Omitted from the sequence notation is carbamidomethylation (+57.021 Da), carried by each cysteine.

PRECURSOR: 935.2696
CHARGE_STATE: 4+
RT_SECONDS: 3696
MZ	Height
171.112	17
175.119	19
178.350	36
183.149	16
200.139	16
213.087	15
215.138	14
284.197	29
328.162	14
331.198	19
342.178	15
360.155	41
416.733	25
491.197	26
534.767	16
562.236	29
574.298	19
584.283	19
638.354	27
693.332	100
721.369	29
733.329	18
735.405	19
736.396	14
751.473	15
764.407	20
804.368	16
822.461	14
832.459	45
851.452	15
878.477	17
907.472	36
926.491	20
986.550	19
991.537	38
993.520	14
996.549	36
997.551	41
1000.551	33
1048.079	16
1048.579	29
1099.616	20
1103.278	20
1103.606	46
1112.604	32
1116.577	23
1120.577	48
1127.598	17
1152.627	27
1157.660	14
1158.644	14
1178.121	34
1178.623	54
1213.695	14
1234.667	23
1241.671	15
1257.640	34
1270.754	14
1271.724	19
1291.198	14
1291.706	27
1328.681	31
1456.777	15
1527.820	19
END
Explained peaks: 171.112 [b2], 175.119 [y1], 284.197 [b3], 342.178 [internal INN], 574.298 [y6], 721.369 [y7], 764.407 [y16^2], 822.461 [b17^2], 907.472 [y9], 926.491 [y19-17^2], 991.537 [y20^2], 1048.079 [y21^2], 1048.579 [y21^2 iso1], 1103.278 [y34^3], 1103.606 [y22-18^2], 1112.604 [y22^2], 1120.577 [y12], 1157.660 [b13], 1178.121 [y23^2], 1178.623 [y23^2 iso1], 1234.667 [y24^2], 1257.640 [y13], 1270.754 [b14], 1291.198 [y25^2], 1291.706 [y25^2 iso1], 1328.681 [y14], 1456.777 [y15], 1527.820 [y16]
Likeliest peptide: IGLFGGAGVGKTVLIMELINNIAKAHGGVSVFGGVGER
Assignment confidence: high, 90%
Modifications: none
Molecular formula: C168H277N47O47S
Precursor error: +1.1 ppm
Intensity explained: 46%
Protein: ATP synthase subunit beta, chloroplastic (atpB, P19366)
Position in protein: 168-205
Measured neutral mass: 3737.049 Da
Order not shown by the fragments: I1-G2, G5-V13, I19-I22, G27-V29, S30-V31, G33-E37

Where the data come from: The biological source of the sample is Arabidopsis thaliana. Label-free proteomics of Arabidopsis seedlings overexpressing AtYchF1 or AtRPS7 in their respective knockdown mutant backgrounds. Lines expressing interaction-deficient mutant forms are included to assess the functional significance of the YchF1–RPS7 interaction, with Columbia wild type as a control. Experimental condition: material: whole seedlings; time: 11 days old. Digest: trypsin. How were the spectra acquired? On Orbitrap Fusion Lumos, using HCD.